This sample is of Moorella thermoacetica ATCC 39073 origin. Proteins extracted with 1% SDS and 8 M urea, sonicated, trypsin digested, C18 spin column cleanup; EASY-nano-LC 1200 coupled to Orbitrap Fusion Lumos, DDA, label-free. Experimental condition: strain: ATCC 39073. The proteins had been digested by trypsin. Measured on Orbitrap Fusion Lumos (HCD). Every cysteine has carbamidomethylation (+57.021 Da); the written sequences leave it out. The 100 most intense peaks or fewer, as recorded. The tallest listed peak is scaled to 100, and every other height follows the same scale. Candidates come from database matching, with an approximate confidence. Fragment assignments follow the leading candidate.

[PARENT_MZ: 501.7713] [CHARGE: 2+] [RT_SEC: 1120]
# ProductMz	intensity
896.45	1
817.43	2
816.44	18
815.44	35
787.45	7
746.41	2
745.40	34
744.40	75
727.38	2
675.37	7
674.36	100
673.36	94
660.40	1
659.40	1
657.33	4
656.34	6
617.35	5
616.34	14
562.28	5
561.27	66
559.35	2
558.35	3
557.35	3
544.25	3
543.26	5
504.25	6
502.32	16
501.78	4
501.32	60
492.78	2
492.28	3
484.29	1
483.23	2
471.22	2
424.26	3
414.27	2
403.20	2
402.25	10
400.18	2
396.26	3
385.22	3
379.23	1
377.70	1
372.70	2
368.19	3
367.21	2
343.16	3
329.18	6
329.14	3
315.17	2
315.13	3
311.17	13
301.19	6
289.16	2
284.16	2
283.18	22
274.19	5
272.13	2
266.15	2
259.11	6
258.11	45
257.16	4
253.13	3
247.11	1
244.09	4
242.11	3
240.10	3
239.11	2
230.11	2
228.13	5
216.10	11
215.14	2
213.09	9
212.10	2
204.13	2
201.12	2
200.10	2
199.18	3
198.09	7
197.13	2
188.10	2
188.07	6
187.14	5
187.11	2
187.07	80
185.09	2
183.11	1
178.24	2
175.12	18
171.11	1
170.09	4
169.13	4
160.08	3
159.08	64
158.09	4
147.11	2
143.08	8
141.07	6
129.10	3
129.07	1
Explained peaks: y6+ (674.36); y5+ (561.27); y1+ (175.12); b4-H2O+ (311.17); b3+ (216.10); y6+ isotope (675.37); b3-H2O+ (198.09); y7+ (787.45); y6-H2O+ (656.34); b4+ (329.18); y4+ (504.25); a4+ (301.19); y5-H2O+ (543.26); y5+ isotope (562.28); y6-NH3+ (657.33); y1-NH3+ (158.09); y7-H2O++ (385.22); y5-NH3+ (544.25); b5-H2O+ (424.26); a3+ (188.10)
Top candidate: GGTILGTNNR (0.99)
Elemental formula: C40H71N15O15 | Matched intensity: 27% | Backbone bonds with an ion: 5 of 9 | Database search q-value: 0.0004 | Neutral mass: 1001.528 Da
Likely also present: DAAAGDVQVR (2+, m/z 501.25): b2+ (187.07); b3+ (258.11); y2+ (274.19); b4+ (329.14); y3+ (402.25); y4+ (501.32); y5+ (616.34); y6+ (673.36); y7+ (744.40); y8+ (815.44)